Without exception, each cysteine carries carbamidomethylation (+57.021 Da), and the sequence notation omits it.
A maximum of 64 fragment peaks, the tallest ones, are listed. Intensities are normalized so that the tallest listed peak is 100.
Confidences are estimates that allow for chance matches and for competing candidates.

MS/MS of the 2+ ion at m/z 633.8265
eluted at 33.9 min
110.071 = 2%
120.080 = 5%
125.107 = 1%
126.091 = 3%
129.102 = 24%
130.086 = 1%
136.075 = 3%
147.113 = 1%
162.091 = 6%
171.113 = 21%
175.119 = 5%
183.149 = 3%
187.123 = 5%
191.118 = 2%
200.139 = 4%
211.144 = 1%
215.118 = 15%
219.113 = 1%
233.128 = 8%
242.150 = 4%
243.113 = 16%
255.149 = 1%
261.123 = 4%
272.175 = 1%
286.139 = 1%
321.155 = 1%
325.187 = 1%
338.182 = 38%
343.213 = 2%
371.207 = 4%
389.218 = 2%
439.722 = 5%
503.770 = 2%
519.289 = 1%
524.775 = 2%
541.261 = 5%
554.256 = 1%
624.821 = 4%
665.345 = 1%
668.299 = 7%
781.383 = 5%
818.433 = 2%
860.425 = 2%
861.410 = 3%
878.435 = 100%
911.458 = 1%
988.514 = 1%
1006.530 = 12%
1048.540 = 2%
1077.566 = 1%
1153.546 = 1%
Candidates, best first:
1. (ac)-FAKPINTDYR [0.85]
Molecular formula: C58H87N15O17; Calculated mass: 1265.6404 Da; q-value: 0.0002; Measured neutral mass: 1265.638 Da
Peak identities:
110.071 = 2% ?
120.080 = 5% Imm-F
125.107 = 1% ?
126.091 = 3% ?
129.102 = 24% ?
130.086 = 1% ?
136.075 = 3% Imm-Y
147.113 = 1% ?
162.091 = 6% a(1)
171.113 = 21% ?
175.119 = 5% y(1)
183.149 = 3% internal PI-CO
187.123 = 5% ?
191.118 = 2% ?
200.139 = 4% internal AK
211.144 = 1% internal PI
215.118 = 15% ?
219.113 = 1% ?
233.128 = 8% a(2)
242.150 = 4% ?
243.113 = 16% b(2)-H2O
255.149 = 1% ?
261.123 = 4% b(2)
272.175 = 1% ?
286.139 = 1% ?
321.155 = 1% y(2)-NH3
325.187 = 1% internal PIN
338.182 = 38% y(2)
343.213 = 2% ?
371.207 = 4% b(3)-H2O
389.218 = 2% b(3)
439.722 = 5% y(7)²⁺
503.770 = 2% y(8)²⁺
519.289 = 1% ?
524.775 = 2% ?
541.261 = 5% internal PINTD
554.256 = 1% y(4)
624.821 = 4% parent-H2O²⁺
665.345 = 1% ?
668.299 = 7% y(5)
781.383 = 5% y(6)
818.433 = 2% ?
860.425 = 2% y(7)-H2O
861.410 = 3% y(7)-NH3
878.435 = 100% y(7)
911.458 = 1% b(8)-H2O
988.514 = 1% y(8)-H2O
1006.530 = 12% y(8)
1048.540 = 2% ?
1077.566 = 1% y(9)
1153.546 = 1% ?

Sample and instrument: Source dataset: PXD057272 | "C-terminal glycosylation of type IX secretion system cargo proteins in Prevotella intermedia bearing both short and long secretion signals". This one is from Prevotella intermedia ATCC 25611 = DSM 20706. The sample: strain: ATCC 25611; medium: brain-heart infusion and tryptic soy broth with hemin, vitamin K and cysteine; time: 24 h growth. Cleavage enzyme: trypsin. Instrument: Orbitrap Fusion Lumos.